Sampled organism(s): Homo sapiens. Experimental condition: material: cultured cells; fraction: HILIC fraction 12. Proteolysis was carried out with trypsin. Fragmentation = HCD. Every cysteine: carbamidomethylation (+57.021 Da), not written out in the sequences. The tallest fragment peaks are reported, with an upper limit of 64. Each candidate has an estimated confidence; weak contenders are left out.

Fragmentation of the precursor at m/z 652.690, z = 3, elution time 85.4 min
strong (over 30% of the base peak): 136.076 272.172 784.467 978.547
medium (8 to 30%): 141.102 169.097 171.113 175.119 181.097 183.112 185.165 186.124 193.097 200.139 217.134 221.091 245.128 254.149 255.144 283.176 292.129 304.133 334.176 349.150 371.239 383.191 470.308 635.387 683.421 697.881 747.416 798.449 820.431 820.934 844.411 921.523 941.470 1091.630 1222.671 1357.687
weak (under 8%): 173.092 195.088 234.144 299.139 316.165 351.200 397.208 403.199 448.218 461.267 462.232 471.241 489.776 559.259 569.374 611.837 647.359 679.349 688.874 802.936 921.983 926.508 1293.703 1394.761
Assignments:
175.119,y1
272.172,y2
371.239,y3
186.124,y3^2
470.308,y4
569.374,y5
683.421,y6
784.467,y7
921.523,y8
461.267,y8^2
978.547,y9
489.776,y9^2
1091.630,y10
1222.671,y11
611.837,y11^2
1293.703,y12
647.359,y12^2
1394.761,y13
697.881,y13^2
747.416,y14^2
171.113,b2
334.176,b3
462.232,b4
255.144,y2-NH3
688.874,y13-H2O^2
802.936,y15-NH3^2
316.165,b3-H2O
173.092,TA internal
193.097,GY-CO internal
195.088,GH internal
221.091,GY internal
292.129,YQ internal
304.133,TAM internal
349.150,GYQ internal
403.199,VTAM internal
448.218,GYQV internal
136.076,immonium Y
Leading candidate: IGYQVTAMIGHTNVVVPR with an M+1 precursor (prob. 0.90)
Modifications: none
Chemical formula: C87H143N25O24S
Calculated mass: 1954.0459 Da
From protein: Activity-dependent neuroprotector homeobox protein (ADNP, Q9H2P0)
Organism: Homo sapiens
Precursor neutral mass: 1955.048 Da (M+1 peak)